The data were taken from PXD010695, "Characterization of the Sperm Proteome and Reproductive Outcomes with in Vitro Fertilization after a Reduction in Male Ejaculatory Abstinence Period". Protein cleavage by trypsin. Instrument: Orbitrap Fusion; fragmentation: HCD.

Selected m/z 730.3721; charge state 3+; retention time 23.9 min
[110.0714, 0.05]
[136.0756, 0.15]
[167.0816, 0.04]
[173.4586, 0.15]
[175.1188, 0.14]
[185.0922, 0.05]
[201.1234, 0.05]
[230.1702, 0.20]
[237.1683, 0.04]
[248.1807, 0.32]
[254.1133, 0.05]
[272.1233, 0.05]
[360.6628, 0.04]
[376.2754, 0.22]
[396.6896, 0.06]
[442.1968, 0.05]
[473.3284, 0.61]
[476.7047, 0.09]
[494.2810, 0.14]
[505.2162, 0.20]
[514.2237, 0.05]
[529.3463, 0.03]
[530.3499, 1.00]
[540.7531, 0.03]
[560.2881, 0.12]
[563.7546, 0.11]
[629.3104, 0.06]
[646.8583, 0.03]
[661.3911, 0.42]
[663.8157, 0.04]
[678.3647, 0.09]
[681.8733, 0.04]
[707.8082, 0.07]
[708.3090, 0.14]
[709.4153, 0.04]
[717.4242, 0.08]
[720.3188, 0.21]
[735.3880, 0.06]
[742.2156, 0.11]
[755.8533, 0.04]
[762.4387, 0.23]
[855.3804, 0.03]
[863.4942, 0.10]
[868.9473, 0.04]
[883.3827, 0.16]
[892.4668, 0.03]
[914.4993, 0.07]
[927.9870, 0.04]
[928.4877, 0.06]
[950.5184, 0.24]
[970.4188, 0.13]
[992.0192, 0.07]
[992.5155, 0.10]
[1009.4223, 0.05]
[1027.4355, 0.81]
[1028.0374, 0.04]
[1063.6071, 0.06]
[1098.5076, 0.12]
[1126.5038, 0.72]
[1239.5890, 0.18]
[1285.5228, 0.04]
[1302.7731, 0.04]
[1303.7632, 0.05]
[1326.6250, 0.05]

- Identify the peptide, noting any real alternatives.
  [TMT6plex]-SQDC[Carbamidomethyl]YSGVISTTMGPK[TMT6plex]
Chance of being right: 99%

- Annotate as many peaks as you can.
  376.2754: y1
473.3284: y2
237.1683: y2^2
530.3499: y3
661.3911: y4
762.4387: y5
863.4942: y6
950.5184: y7
1063.6071: y8
560.2881: b3
720.3188: b4
883.3827: b5
970.4188: b6
1027.4355: b7
1126.5038: b8
1239.5890: b9
1326.6250: b10
1009.4223: b7-18
1098.5076: a8
201.1234: int. IS
136.0756: Y immonium
230.1702: cleaved tag

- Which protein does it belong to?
  phospholipase A2 inhibitor and Ly6/PLAUR domain-containing protein (PINLYP, A6NC86), residues 77 to 92.

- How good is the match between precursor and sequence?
  We calculate m/z 730.3709, so the error is +1.6 ppm.

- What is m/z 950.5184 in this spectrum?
  m/z 950.5184 = y7; the last 7 residues (STTMGPK), charge 1+.